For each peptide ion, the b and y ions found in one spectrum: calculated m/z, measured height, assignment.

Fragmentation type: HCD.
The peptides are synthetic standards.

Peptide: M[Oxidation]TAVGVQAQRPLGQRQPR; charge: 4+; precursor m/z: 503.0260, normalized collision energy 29
175.1190 (rel. int. 1) <y1>
249.0903 (rel. int. 16) <b2>
320.1275 (rel. int. 4) <b3>
400.2303 (rel. int. 1) <y3>
419.1959 (rel. int. 1) <b4>
436.2532 (rel. int. 1) <y11 3+>
476.2778 (rel. int. 2) <y8 2+>
478.9394 (rel. int. 6) <y12 3+>
511.9622 (rel. int. 6) <y13 3+>
530.9694 (rel. int. 100) <y14 3+>
563.9922 (rel. int. 80) <y15 3+>
587.6712 (rel. int. 97) <y16 3+>
621.3538 (rel. int. 27) <y17 3+>
717.9055 (rel. int. 2) <y12 2+>
767.4397 (rel. int. 1) <y13 2+>
795.9504 (rel. int. 3) <y14 2+>
845.4846 (rel. int. 1) <y15 2+>

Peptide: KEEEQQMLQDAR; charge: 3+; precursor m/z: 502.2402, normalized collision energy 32
175.1190 (rel. int. 15) <y1>
245.1244 (rel. int. 4) <y4 2+>
246.1561 (rel. int. 100) <y2>
258.1448 (rel. int. 7) <b2>
258.6187 (rel. int. 1) <b4 2+>
301.6665 (rel. int. 4) <y5 2+>
322.6479 (rel. int. 17) <b5 2+>
361.1830 (rel. int. 30) <y3>
367.1867 (rel. int. 1) <y6 2+>
386.6772 (rel. int. 9) <b6 2+>
387.1874 (rel. int. 8) <b3>
431.2160 (rel. int. 1) <y7 2+>
452.1975 (rel. int. 3) <b7 2+>
489.2416 (rel. int. 94) <y4>
516.2300 (rel. int. 17) <b4>
602.3256 (rel. int. 91) <y5>
644.2886 (rel. int. 23) <b5>
733.3661 (rel. int. 38) <y6>
772.3472 (rel. int. 36) <b6>
861.4247 (rel. int. 6) <y7>
903.3876 (rel. int. 13) <b7>
1016.4717 (rel. int. 1) <b8>

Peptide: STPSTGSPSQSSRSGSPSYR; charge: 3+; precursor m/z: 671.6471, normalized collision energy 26
189.0870 (rel. int. 8) <b2>
286.1397 (rel. int. 1) <b3>
373.1718 (rel. int. 1) <b4>
542.2625 (rel. int. 1) <y10 2+>
609.2991 (rel. int. 100) <y5>
618.2729 (rel. int. 1) <b7>
649.8078 (rel. int. 1) <y12 2+>
666.3206 (rel. int. 1) <y6>
698.3342 (rel. int. 21) <y13 2+>
741.8502 (rel. int. 9) <y14 2+>
770.3610 (rel. int. 27) <y15 2+>
820.8848 (rel. int. 32) <y16 2+>
864.4008 (rel. int. 28) <y17 2+>
912.9272 (rel. int. 57) <y18 2+>

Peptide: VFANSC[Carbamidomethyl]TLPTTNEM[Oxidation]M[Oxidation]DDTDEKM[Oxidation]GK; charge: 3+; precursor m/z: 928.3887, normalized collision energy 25
204.1343 (rel. int. 2) <y2>
247.1441 (rel. int. 43) <b2>
318.1812 (rel. int. 13) <b3>
351.1697 (rel. int. 5) <y3>
412.6945 (rel. int. 2) <y7 2+>
432.2242 (rel. int. 6) <b4>
470.2080 (rel. int. 1) <y8 2+>
479.2646 (rel. int. 3) <y4>
519.2562 (rel. int. 5) <b5>
527.7215 (rel. int. 1) <y9 2+>
601.2392 (rel. int. 2) <y10 2+>
608.3073 (rel. int. 6) <y5>
674.7569 (rel. int. 2) <y11 2+>
679.2868 (rel. int. 2) <b6>
723.3342 (rel. int. 1) <y6>
739.2782 (rel. int. 1) <y12 2+>
780.3345 (rel. int. 2) <b7>
796.2997 (rel. int. 4) <y13 2+>
824.3818 (rel. int. 3) <y7>
893.4186 (rel. int. 4) <b8>
897.3474 (rel. int. 2) <y15 2+>
939.4088 (rel. int. 4) <y8>
945.8737 (rel. int. 100) <y16 2+>
1002.4158 (rel. int. 16) <y17 2+>
1052.9396 (rel. int. 19) <y18 2+>
1054.4358 (rel. int. 5) <y9>
1132.9550 (rel. int. 14) <y19 2+>
1176.4709 (rel. int. 15) <y20 2+>
1201.4712 (rel. int. 7) <y10>
1233.4924 (rel. int. 14) <y21 2+>
1269.0110 (rel. int. 18) <y22 2+>
1342.5452 (rel. int. 1) <y23 2+>
1348.5066 (rel. int. 2) <y11>
1890.7401 (rel. int. 1) <y16>

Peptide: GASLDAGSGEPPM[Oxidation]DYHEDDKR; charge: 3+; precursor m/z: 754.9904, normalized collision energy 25
129.0659 (rel. int. 5) <b2>
175.1190 (rel. int. 5) <y1>
216.0979 (rel. int. 20) <b3>
303.2139 (rel. int. 23) <y2>
329.1819 (rel. int. 4) <b4>
418.2408 (rel. int. 3) <y3>
444.2089 (rel. int. 11) <b5>
515.2460 (rel. int. 8) <b6>
659.2995 (rel. int. 4) <b8>
661.2775 (rel. int. 6) <y10 2+>
709.8039 (rel. int. 100) <y11 2+>
716.3210 (rel. int. 3) <b9>
774.3252 (rel. int. 7) <y12 2+>
799.3693 (rel. int. 3) <y6>
802.8359 (rel. int. 27) <y13 2+>
845.3635 (rel. int. 6) <b10>
865.8517 (rel. int. 9) <b17 2+>
874.8627 (rel. int. 67) <y15 2+>
910.3812 (rel. int. 33) <y16 2+>
962.4326 (rel. int. 7) <y7>
967.8947 (rel. int. 49) <y17 2+>
1024.4368 (rel. int. 7) <y18 2+>
1067.9528 (rel. int. 6) <y19 2+>

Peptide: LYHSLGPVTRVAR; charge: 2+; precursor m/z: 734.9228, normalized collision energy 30
175.1190 (rel. int. 77) <y1>
414.2136 (rel. int. 59) <b3>
501.2456 (rel. int. 37) <b4>
501.3256 (rel. int. 6) <y4>
528.3196 (rel. int. 8) <y10 2+>
596.8491 (rel. int. 100) <y11 2+>
614.3297 (rel. int. 9) <b5>
678.3807 (rel. int. 21) <y12 2+>
798.4944 (rel. int. 11) <y7>
855.5159 (rel. int. 40) <y8>
968.6000 (rel. int. 11) <y9>
1055.6320 (rel. int. 20) <y10>
1294.7267 (rel. int. 25) <b12>